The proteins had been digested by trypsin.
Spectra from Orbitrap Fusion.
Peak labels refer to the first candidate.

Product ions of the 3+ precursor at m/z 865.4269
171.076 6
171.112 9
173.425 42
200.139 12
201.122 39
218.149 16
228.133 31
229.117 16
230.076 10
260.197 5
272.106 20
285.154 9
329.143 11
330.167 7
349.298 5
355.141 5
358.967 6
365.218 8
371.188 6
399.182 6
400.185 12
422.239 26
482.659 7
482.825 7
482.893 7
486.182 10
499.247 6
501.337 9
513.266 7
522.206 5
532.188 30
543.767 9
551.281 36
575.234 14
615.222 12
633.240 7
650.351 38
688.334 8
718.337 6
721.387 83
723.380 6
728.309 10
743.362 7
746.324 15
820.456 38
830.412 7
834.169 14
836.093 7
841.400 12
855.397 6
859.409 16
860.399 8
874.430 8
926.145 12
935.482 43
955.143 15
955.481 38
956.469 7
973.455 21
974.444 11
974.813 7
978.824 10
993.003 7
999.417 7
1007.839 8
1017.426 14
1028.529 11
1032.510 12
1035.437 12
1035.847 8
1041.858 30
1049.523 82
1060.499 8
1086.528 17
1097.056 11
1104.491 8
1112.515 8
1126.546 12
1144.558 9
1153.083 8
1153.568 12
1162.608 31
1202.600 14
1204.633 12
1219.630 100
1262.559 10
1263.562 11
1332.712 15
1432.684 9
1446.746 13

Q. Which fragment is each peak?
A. 218.149 y2 +AK; 365.218 y3 +F; 422.239 y4 +G; 551.281 y5 +E; 650.351 y6 +V; 721.387 y7 +A; 820.456 y8 +V; 935.482 y9 +D; 1049.523 y10 +N; 1162.608 y11 +L; 1219.630 y12 +G; 1332.712 y13 +L; 1446.746 y14 +N; 1153.083 y22++; 575.234 b6; 1035.437 b10; 1262.559 b12 +LN; 200.139 y2-H2O; 201.122 y2-NH3; 1202.600 y12-NH3; 1144.558 y22-NH3++; 272.106 b3-H2O; 1017.426 b10-H2O; 171.112 int. LG; 228.133 int. LN; 229.117 int. VE; 230.076 int. ND; 285.154 int. NLG; 329.143 int. NDV; 330.167 int. DTI; 400.185 int. GLND; 532.188 int. PGMMD; 633.240 int. PGMMDT; 1263.562 b12 iso1

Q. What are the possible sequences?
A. ASMPGMMDTILNLGLNDVAVEGFAK - 99%

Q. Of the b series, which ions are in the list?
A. b6, b10 and b12.

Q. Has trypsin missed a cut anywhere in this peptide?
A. Zero.

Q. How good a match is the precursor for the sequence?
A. The theoretical value, m/z 865.4269, yields a relative error of -0.1 ppm.

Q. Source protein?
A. Pyruvate, phosphate dikinase (ppdK, A0A3E2VQK9, Enterocloster citroniae), residues 97 to 121 (other genes whose proteins hold it: 2).